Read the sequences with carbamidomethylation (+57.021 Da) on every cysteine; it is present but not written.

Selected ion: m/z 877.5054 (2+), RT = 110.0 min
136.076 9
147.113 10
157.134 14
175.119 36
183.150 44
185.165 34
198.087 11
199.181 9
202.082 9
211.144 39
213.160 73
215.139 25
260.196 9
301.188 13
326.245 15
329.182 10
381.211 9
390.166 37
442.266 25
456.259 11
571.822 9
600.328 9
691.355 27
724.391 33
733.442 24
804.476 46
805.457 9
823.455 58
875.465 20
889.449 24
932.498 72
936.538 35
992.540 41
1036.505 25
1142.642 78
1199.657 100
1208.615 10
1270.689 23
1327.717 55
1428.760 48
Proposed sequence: VLITGAGPIGAICTALAR (prob. 99%)
Mods: only the fixed ones; Molecular formula: C77H136N22O22S; Monoisotopic mass: 1752.9920 Da; Precursor error: +2.4 ppm; Matched intensity: 60%; Cleavages seen: 10 of 17; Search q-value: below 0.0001; Protein match: Alcohol dehydrogenase, zinc-binding domain protein (Pden_5063, A1BC79); Observed mass: 1752.996 Da
Peak identities: y1 175.119, int. PI-CO 183.150, a2 185.165, int. PI 211.144, b2 213.160, int. IT 215.139, b3 326.245, y11 2+ 571.822, y12 2+ 600.328, y6 691.355, y8 875.465, y9 932.498, y11 1142.642, y12 1199.657, y13 1270.689, y14 1327.717, y15 1428.760

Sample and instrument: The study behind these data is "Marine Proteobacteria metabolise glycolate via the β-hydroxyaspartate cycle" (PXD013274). The material is from Paracoccus denitrificans PD1222. Sample details: strain: PD1222; material: cells; time: mid-exponential phase; extract: SDS lysate, tryptic peptides (SP3). Proteolysis: trypsin. The peptides were measured on Q Exactive.